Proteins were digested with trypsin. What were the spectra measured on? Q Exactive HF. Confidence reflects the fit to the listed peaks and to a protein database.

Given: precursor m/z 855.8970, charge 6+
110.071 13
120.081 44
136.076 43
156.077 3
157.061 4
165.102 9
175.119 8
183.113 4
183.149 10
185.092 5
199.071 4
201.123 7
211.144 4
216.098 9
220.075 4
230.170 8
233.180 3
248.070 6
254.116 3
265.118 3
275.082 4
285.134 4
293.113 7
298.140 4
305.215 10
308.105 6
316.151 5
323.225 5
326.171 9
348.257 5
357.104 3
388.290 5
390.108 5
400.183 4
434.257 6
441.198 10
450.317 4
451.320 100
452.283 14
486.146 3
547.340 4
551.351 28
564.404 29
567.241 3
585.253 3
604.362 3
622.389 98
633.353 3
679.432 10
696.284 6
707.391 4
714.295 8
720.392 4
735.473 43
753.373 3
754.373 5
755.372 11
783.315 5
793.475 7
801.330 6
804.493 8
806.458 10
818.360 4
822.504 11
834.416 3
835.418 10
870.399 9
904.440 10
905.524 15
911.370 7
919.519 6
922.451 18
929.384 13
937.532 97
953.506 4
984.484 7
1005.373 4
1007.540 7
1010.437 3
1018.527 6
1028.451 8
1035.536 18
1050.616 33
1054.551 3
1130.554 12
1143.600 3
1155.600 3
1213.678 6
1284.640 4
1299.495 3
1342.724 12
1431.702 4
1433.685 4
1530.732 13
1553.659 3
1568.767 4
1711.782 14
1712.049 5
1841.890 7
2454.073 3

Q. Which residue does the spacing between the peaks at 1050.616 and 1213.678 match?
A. That is a gap of 163.062, so it matches tyrosine (Y) (residue mass 163.063).

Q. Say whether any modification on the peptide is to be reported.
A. Yes. To report: a TMTpro tag on the N-terminus, carbamidomethylation on C21, carbamidomethylation on C23, carbamidomethylation on C35 and a TMTpro tag on K39.

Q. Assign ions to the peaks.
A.
- y1, 451.320
- y2, 564.404
- y3, 679.432
- y4, 793.475
- y5, 953.506
- y6, 1054.551
- y7, 1155.600
- y8, 1284.640
- y9, 1431.702
- y10, 1568.767
- y11²⁺, 835.418
- y13, 1841.890
- y18, 2454.073
- b1, 452.283
- b2, 551.351
- b3, 622.389
- b4, 735.473
- b5, 822.504
- b6, 937.532
- b7, 1050.616
- b8, 1213.678
- b9, 1342.724
- b5-H2O, 804.493
- b6-H2O, 919.519
- int(IS-H2O), 183.113
- int(PI-CO), 183.149
- int(IS), 201.123
- int(PI), 211.144
- int(SQ), 216.098
- int(C(cam)S-CO), 220.075
- int(C(cam)S), 248.070
- int(YE-CO), 265.118
- int(C(cam)N), 275.082
- int(HF), 285.134
- int(YE), 293.113
- int(ISD-H2O), 298.140
- int(FC(cam)), 308.105
- int(ISD), 316.151
- int(PID), 326.171
- int(C(cam)ND), 390.108
- int(PIDD), 441.198
- int(PIDDGS), 585.253
- imm(H), 110.071
- imm(F), 120.081
- imm(Y), 136.076
- tag ion, 305.215

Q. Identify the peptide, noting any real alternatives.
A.
#1 (tmtpro)-FVAISDLYEPIDDGSESQVFC(cam)SC(cam)SYDATTHFETTC(cam)NDIK(tmtpro) 0.99

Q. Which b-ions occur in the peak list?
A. b1, b2, b3, b4, b5, b6, b7, b8 and b9.

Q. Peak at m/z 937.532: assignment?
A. The ion b6 accounts for m/z 937.532: the first 6 residues (FVAISD), charge 1+.